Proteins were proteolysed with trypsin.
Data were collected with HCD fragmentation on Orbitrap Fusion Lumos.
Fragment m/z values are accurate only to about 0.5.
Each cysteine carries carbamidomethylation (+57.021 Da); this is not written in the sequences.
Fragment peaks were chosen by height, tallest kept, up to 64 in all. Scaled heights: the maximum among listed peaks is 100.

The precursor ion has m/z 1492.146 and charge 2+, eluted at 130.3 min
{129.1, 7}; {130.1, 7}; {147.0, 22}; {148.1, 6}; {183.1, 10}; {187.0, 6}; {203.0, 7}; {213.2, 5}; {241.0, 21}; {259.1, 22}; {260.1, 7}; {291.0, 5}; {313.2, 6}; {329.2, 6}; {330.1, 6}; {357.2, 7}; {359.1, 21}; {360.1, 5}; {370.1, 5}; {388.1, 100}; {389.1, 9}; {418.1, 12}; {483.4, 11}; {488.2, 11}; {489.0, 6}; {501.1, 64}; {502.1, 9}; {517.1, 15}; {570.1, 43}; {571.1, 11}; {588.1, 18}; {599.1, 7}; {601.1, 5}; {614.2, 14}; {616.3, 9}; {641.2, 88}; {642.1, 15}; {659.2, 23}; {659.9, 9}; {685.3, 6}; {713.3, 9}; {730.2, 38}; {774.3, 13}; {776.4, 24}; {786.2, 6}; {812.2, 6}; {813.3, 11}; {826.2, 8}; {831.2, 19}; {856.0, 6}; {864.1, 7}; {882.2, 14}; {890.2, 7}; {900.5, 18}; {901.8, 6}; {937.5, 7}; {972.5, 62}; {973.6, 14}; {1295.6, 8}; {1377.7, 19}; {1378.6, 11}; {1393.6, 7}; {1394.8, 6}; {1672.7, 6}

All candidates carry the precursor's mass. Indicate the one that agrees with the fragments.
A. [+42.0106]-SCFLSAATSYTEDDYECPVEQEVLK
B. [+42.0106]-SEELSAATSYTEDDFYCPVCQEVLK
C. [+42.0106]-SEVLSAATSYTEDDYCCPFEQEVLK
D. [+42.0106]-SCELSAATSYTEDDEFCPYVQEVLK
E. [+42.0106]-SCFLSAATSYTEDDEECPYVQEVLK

B, i.e. [+42.0106]-SEELSAATSYTEDDFYCPVCQEVLK. Per candidate, the matched b and y ions number 8 for A, 18 for B, 7 for C, 6 for D and 8 for E.

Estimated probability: 0.99
Fragment ions:
129.1: y1-H2O
147.0: y1
241.0: b2-H2O
259.1: b2
260.1: y2
359.1: y3
370.1: b3-H2O
388.1: b3
389.1: b3 13C
488.2: y4
501.1: b4
502.1: b4 13C
570.1: b5-H2O
571.1: b5-H2O 13C
588.1: b5
616.3: y5
641.2: b6-H2O
642.1: b6-H2O 13C
659.2: b6
713.3: b7-NH3
730.2: b7
776.4: y6
813.3: b8-H2O
831.2: b8
890.2: a9
901.8: y14(2+)
972.5: y8
973.6: y8 13C
1295.6: y10
1672.7: y13